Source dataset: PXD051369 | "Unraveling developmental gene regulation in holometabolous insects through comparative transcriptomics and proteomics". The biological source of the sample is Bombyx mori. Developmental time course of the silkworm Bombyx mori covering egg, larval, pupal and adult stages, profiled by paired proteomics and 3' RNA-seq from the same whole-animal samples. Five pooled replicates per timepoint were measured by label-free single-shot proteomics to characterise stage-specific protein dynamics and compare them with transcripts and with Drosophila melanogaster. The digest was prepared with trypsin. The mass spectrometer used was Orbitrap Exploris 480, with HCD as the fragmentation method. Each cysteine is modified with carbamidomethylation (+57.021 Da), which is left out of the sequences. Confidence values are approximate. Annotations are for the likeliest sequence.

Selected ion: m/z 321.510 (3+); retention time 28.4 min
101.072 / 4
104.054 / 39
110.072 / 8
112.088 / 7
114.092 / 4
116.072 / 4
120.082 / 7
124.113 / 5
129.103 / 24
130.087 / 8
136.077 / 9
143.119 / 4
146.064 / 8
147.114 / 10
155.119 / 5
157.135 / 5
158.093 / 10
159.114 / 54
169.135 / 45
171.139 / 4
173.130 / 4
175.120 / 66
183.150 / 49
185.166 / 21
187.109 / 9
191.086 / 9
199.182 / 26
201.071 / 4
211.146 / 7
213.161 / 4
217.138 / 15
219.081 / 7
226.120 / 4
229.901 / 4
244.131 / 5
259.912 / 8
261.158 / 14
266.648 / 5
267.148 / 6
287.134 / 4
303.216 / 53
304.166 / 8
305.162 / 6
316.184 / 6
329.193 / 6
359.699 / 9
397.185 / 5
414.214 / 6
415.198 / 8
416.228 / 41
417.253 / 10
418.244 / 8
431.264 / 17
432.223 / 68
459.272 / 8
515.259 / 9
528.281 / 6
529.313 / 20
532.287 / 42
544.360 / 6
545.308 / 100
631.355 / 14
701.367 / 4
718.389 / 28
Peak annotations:
y1+ 175.120
y2+ 303.216
y4+ 532.287
immonium M 104.054
y6+ 718.389
a2+ 217.138
y5+ 631.355
y1-NH3+ 158.093
y6++ 359.699
y4-NH3+ 515.259
y3+ 418.244
immonium R-NH3 112.088
y5++ 316.184
y4++ 266.648
y6-NH3+ 701.367
Call: LMSVNDKR (secure, 99%)
Formula: C39H71N13O13S
Monoisotopic mass: 961.5015 Da
Intensity explained: 31%
Bond coverage: 6 of 7
Stretches of unproven order: L1-M2